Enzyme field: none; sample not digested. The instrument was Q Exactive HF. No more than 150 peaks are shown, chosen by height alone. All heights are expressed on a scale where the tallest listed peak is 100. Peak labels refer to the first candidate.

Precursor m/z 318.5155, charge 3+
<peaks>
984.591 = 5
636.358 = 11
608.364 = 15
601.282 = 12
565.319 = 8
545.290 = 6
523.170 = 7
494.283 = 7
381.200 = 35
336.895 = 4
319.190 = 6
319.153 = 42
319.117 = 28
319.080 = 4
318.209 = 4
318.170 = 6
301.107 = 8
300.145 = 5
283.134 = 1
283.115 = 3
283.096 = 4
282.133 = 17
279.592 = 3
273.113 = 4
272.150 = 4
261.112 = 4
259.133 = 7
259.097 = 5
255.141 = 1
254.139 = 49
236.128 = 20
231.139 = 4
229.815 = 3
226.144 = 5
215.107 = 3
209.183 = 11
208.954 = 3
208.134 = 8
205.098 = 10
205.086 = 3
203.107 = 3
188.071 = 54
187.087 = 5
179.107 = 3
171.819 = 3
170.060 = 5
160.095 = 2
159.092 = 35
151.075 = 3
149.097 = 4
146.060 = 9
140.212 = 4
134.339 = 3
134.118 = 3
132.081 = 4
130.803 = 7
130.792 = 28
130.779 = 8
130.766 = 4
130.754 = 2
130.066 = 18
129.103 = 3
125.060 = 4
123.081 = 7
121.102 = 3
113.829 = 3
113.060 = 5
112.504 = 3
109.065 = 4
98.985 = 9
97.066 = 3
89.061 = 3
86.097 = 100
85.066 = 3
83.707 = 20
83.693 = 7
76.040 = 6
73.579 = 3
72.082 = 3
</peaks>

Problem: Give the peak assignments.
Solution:
| m/z | ion |
|---|---|
| 205.098 | y1 +W |
| 381.200 | b3 +RSH |
| 494.283 | b4 +L |
| 565.319 | b5 +A |
| 636.358 | b6 +A |
| 187.087 | y1-H2O |
| 608.364 | a6 |
| 86.097 | immonium L/I |
| 159.092 | immonium W |
| 160.095 | immonium W 13C |

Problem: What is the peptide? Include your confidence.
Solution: RSHLAALW (99%)

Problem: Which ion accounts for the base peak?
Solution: m/z 86.097 is labelled immonium L/I, which refers to the immonium ion of leucine or isoleucine.

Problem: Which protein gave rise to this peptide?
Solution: Basigin (BSG, P35613), residues 319 to 326.